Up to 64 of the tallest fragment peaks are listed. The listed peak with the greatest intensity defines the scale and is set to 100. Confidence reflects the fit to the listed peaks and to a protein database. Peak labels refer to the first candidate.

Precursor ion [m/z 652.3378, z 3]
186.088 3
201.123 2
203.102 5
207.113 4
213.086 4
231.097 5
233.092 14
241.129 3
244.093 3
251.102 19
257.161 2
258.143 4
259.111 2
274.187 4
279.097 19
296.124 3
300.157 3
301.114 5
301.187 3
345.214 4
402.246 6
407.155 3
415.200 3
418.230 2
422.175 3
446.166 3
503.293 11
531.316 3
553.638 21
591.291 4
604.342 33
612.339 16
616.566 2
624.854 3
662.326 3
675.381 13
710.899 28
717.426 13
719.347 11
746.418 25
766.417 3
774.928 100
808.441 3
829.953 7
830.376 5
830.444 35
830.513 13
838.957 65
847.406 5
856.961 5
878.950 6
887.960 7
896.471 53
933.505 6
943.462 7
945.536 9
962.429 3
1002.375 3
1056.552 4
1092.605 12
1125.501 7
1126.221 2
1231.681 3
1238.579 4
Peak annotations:
mz,ion
274.187,y2
402.246,y3
503.293,y4
604.342,y5
717.426,y6
830.513,y7
945.536,y8
1092.605,y9
624.854,y10++
675.381,y11++
710.899,y12++
746.418,y13++
774.928,y14++
838.957,y15++
896.471,y16++
279.097,b2
407.155,b3
1125.501,b10
1238.579,b11
257.161,y2-NH3
1231.681,y10-NH3
766.417,y14-NH3++
829.953,y15-H2O++
830.444,y15-NH3++
887.960,y16-NH3++
446.166,b4-H2O
251.102,a2
186.088,internal QG
203.102,internal TT
244.093,internal DQ
301.114,internal DQG
Assignment: YDQGAATRFDLLTTQVR
Estimated probability: 99%
Monoisotopic mass: 1953.9908 Da
Intensity explained: 75%
Taxon: Chlorobaculum tepidum
Precursor neutral mass: 1953.992 Da
Order not fixed by the main ion series: V16-R17

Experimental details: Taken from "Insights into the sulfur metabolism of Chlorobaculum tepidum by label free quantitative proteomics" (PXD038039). Species of origin: Chlorobaculum tepidum TLS. Sample conditions: material: whole cell lysate; time: 40 hours post incubation. The protease used was trypsin. Fragmentation technique: HCD.